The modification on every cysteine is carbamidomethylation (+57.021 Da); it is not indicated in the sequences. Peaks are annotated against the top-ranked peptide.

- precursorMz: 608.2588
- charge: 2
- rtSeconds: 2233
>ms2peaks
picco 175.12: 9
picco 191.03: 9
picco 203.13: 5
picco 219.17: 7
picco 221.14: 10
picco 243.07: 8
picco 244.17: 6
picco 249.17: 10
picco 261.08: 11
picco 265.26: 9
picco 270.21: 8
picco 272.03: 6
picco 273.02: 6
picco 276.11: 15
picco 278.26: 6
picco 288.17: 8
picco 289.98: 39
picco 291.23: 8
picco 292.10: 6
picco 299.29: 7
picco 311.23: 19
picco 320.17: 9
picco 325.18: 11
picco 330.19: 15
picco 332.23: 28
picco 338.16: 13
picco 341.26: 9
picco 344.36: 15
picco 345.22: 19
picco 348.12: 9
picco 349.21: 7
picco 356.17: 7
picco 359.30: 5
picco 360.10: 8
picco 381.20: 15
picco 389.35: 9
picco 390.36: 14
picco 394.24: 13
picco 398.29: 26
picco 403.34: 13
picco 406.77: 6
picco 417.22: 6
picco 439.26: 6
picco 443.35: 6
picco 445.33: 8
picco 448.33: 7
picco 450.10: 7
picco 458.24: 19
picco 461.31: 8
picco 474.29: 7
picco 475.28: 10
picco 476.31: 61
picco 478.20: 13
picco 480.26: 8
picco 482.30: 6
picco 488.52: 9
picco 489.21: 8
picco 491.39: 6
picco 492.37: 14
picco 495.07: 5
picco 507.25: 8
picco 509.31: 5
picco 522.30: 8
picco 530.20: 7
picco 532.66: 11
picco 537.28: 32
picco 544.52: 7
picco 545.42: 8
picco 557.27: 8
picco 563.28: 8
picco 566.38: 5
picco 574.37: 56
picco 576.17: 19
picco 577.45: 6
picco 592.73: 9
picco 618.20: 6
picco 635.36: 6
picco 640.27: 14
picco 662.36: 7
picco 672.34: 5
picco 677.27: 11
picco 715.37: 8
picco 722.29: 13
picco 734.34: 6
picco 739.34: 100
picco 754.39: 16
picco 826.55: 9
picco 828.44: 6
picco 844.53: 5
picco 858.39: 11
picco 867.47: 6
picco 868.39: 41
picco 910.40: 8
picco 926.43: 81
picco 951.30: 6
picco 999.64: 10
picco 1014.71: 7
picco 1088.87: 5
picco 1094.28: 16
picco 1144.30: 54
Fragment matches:
  175.12 y1 +R
  289.98 y2 +D
  576.17 y5 +NGD
  739.34 y6 +Y
  868.39 y7 +E
  348.12 b3 +[Gln->pyro-Glu]-QVH
  640.27 b5 +EY
  754.39 b6 +N
  926.43 b8 +GD
  722.29 y6-17
  330.19 b3-18
  320.17 a3
Rank 1: [Gln->pyro-Glu]-QVHEYNGDDR
Reliability: 0.99
Formula: C50H70N16O20; Theoretical neutral mass: 1214.4952 Da; Mass error: +6.4 ppm; Matched intensity: 27%; Cleavages seen: 6 of 9; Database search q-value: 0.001; Order not fixed by the main ion series: Q1-H3, G7-D8

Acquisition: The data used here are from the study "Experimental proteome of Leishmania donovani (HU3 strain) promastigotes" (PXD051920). Material from Leishmania donovani was analysed. Sample conditions: strain: HU3; material: promastigote cells; time: mid-logarithmic growth phase; medium: RPMI with 10% fetal bovine serum and hemin. Protease: trypsin. Data acquired on LTQ Orbitrap Velos. Expect fragment mass errors of up to 0.5 m/z.